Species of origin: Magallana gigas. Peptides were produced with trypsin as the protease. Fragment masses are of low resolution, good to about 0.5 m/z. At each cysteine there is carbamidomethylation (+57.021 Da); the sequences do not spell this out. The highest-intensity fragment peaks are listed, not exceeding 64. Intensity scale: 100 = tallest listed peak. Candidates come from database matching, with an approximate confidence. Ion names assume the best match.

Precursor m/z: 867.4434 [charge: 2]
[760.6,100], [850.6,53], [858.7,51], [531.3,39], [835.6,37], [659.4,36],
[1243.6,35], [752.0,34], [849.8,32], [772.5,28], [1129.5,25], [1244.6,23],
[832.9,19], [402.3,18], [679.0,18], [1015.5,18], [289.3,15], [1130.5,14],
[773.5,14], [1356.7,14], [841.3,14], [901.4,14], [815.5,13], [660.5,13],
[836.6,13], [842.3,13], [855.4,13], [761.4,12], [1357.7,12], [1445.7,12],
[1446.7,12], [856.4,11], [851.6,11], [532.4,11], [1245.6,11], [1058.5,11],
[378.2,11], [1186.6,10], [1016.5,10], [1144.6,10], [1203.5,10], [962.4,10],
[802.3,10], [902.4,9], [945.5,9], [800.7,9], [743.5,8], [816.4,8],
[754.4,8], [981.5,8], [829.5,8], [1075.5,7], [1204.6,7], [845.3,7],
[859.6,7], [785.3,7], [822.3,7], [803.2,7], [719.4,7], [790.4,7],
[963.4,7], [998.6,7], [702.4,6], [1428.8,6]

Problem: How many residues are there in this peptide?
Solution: Residues: 14.

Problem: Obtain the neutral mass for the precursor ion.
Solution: The expression (m/z − 1.00728) × 2 evaluates to 1732.872 Da.

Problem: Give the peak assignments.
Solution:
289.3  y2
402.3  y3
531.3  y4
659.4  y5
772.5  y6
901.4  y7
1015.5  y8
1129.5  y9
1243.6  y10
1356.7  y11
679.0  y11²⁺
760.6  y12²⁺
378.2  b3
719.4  b6
962.4  b8
1075.5  b9
1203.5  b10
1445.7  b12
754.4  y6-H2O
998.6  y8-NH3
702.4  b6-NH3
945.5  b8-NH3
1058.5  b9-NH3
1186.6  b10-NH3
1428.8  b12-NH3
858.7  prec-H2O²⁺
532.4  y4 13C
660.5  y5 13C
773.5  y6 13C
902.4  y7 13C
963.4  b8 13C
1016.5  y8 13C
1130.5  y9 13C
1204.6  b10 13C
1244.6  y10 13C
1357.7  y11 13C
1446.7  b12 13C

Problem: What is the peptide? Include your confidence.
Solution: TLYLNNNELQEINR
Reliability: 99%

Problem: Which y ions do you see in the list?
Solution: y2, y3, y4, y5, y6, y7, y8, y9, y10, y11 and y12.

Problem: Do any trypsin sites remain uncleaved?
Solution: No, none.

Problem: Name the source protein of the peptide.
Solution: Toll-like receptor 1 (E7D8A8), residues 775 to 788 (shared; other genes: 2).

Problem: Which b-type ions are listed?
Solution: b3, b6, b8, b9, b10 and b12.